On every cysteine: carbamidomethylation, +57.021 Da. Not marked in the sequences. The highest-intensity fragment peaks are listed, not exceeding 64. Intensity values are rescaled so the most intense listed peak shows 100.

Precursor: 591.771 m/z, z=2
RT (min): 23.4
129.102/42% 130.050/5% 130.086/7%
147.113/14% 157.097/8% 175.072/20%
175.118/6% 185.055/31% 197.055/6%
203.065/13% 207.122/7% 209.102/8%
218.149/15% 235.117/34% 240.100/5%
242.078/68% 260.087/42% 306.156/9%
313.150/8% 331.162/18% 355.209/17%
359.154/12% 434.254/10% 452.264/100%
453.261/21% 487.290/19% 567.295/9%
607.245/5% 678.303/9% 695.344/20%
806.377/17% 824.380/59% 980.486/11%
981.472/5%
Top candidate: DSGVEQDPHAK (almost certain)
Calculated monoisotopic mass: 1181.5313 Da
Explained intensity: 85%
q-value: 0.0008
Protein's organism: Rattus norvegicus
Observed mass: 1181.527 Da
Order taken from the database: D1-S2
Peak identities: 147.113 y1 +K, 218.149 y2 +A, 355.209 y3 +H, 452.264 y4 +P, 567.295 y5 +D, 695.344 y6 +Q, 824.380 y7 +E, 980.486 y9 +GV, 203.065 b2 +DS, 260.087 b3 +G, 359.154 b4 +V, 129.102 y1-H2O, 130.086 y1-NH3, 806.377 y7-H2O, 185.055 b2-H2O, 242.078 b3-H2O, 175.072 a2, 331.162 a4, 157.097 internal GV, 207.122 internal PH-CO, 209.102 internal HA, 235.117 internal PH, 306.156 internal PHA

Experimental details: The sample derives from Rattus norvegicus. The protein sample was treated with trypsin for digestion. Data acquired on Q Exactive.